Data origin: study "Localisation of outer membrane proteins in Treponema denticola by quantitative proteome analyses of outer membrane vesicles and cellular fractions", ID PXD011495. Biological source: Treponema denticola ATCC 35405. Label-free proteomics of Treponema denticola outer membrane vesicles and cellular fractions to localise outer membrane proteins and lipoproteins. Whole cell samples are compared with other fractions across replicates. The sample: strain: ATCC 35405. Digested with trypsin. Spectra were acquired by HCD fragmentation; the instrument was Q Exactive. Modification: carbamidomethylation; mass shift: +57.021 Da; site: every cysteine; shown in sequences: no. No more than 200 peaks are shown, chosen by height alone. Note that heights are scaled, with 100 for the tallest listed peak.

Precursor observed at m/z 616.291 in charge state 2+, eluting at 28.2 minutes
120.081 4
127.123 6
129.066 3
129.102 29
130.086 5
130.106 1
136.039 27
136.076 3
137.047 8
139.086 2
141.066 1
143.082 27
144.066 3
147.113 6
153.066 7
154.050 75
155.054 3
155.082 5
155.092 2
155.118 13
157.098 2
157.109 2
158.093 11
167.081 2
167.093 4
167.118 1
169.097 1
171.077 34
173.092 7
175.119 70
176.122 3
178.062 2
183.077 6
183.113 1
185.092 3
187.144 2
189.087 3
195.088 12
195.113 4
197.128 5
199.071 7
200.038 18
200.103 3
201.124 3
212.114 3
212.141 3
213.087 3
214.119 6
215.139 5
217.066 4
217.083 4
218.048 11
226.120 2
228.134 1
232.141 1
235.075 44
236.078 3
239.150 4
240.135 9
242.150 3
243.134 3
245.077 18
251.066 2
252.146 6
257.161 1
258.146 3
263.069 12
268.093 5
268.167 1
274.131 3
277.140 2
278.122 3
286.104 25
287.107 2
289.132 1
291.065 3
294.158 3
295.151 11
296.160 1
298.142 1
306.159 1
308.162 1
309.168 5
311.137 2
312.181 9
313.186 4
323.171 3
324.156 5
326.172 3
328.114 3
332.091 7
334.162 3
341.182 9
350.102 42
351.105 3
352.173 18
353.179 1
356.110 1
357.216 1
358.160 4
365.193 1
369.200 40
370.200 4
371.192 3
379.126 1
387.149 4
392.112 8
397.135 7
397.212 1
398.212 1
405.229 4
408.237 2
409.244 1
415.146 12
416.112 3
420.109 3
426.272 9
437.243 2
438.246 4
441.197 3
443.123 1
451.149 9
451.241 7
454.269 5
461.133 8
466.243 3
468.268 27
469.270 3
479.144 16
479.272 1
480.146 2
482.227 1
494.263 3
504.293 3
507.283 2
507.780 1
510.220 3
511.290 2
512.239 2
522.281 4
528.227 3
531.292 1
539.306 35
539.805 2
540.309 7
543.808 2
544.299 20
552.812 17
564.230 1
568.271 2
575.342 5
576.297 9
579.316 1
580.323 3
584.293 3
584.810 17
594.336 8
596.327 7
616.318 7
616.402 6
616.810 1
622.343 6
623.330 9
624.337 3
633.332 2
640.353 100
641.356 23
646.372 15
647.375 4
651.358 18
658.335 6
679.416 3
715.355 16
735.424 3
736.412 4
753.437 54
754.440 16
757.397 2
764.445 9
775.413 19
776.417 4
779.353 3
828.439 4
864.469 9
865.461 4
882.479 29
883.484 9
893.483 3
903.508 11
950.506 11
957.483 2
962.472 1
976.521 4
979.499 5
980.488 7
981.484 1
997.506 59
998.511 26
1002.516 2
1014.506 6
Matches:
  SM(ox)DEITAVGHR | 99%
Modifications: oxidation on M2; Intensity explained: 58%; Bonds covered: 9 of 10; Source protein: Acetate kinase (ackA, Q73P66); Position in protein: 81-91; Taxon: Treponema denticola
Peak identities:
int VG-CO 129.102
int VG-CO isotope 130.106
int TA-H2O 155.082
int VG 157.098
y1-H2O 157.109
y1-NH3 158.093
int GH-CO 167.093
b2-CH4SO 171.077
int TA 173.092
y1 175.119
y1 isotope 176.122
int IT-CO 187.144
int GH 195.088
int IT-H2O 197.128
int IT 215.139
b2-H2O 217.066
int DE-CO 217.083
int AVG 228.134
b2 235.075
b2 isotope 236.078
int EI 243.134
int DE 245.077
int M(ox)D 263.069
b3-CH4SO 286.104
b3-CH4SO isotope 287.107
int VGH 294.158
y2-NH3 295.151
y2 312.181
y2 isotope 313.186
b3-H2O 332.091
b3 350.102
b3 isotope 351.105
y3-NH3 352.173
y3-NH3 isotope 353.179
int DEI 358.160
int AVGH 365.193
y3 369.200
y3 isotope 370.200
int M(ox)DE 392.112
b4-CH4SO 415.146
a4 451.149
y4-NH3 451.241
b4-H2O 461.133
y4 468.268
y4 isotope 469.270
b4 479.144
b4 isotope 480.146
y5-NH3 522.281
b5-CH4SO 528.227
y5 539.306
y5 isotope 540.309
parent-CH4SO 2+ 584.293
y6-H2O 622.343
y6-NH3 623.330
y6-NH3 isotope 624.337
y6 640.353
y6 isotope 641.356
y7-H2O 735.424
y7-NH3 736.412
y7 753.437
y7 isotope 754.440
y8-H2O 864.469
y8-NH3 865.461
y8 882.479
y8 isotope 883.484
y9-H2O 979.499
y9-NH3 980.488
y9-NH3 isotope 981.484
y9 997.506
y9 isotope 998.511